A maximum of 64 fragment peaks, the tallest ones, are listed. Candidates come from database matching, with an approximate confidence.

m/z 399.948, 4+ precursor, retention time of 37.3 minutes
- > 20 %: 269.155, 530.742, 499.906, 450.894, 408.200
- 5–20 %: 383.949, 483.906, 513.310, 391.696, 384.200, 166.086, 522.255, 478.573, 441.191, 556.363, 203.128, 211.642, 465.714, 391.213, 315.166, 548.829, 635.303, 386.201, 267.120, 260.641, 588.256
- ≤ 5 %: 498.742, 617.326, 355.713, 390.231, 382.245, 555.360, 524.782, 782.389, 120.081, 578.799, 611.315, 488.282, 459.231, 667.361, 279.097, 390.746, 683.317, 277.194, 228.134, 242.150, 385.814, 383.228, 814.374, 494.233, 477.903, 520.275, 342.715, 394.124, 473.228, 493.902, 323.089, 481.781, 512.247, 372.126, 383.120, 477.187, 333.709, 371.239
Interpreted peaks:
* 120.081 = Imm-F
* 166.086 = y1
* 203.128 = y3-NH3^2
* 211.642 = y3^2
* 260.641 = y4-NH3^2
* 269.155 = y4^2
* 279.097 = int(DY)
* 383.949 = precursor-CH4SO^4
* 384.200 = precursor-CH4SO^4 M+1
* 386.201 = y9^3
* 391.696 = b7^2
* 394.124 = int(DYD)
* 408.200 = y6^2
* 441.191 = b4
* 450.894 = y11^3
* 465.714 = y7^2
* 473.228 = b8^2
* 477.903 = b12^3
* 499.906 = y12^3
* 520.275 = y4-NH3
* 522.255 = y8^2
* 530.742 = b9^2
* 578.799 = y9^2
* 588.256 = b10^2
* 635.303 = y5-NH3
* 667.361 = b6
* 782.389 = b7
Candidate: VM(ox)GHLLDYDDKKF (secure, 99%)
Mods: oxidation on M2
Molecular formula: C72H109N17O22S
Intensity explained: 70%
Protein match: Heat shock protein 90B (HSP90B, A0A220IUF1)
Position in protein: 601-613
Order not shown by the fragments: G3-H4

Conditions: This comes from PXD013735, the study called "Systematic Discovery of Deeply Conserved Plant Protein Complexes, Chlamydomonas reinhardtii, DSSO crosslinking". Organism(s): Chlamydomonas reinhardtii. Co-fractionation and crosslinking mass spectrometry to discover conserved protein complexes in Chlamydomonas reinhardtii. A native cell extract was separated by size exclusion chromatography. Each fraction was crosslinked with DSSO and digested with trypsin or chymotrypsin, and each digest was run twice. Conditions of this sample: run type: fraction series; strain: UTEX 90; material: whole-cell native extract; treatment: DSSO crosslinking (0.5 mM, 1 hour); extract: size exclusion chromatography fraction of native extract; fraction: SEC fraction 15. Cleaved with chymotrypsin. The mass spectrometer used was Orbitrap Fusion Lumos, with CID as the fragmentation method.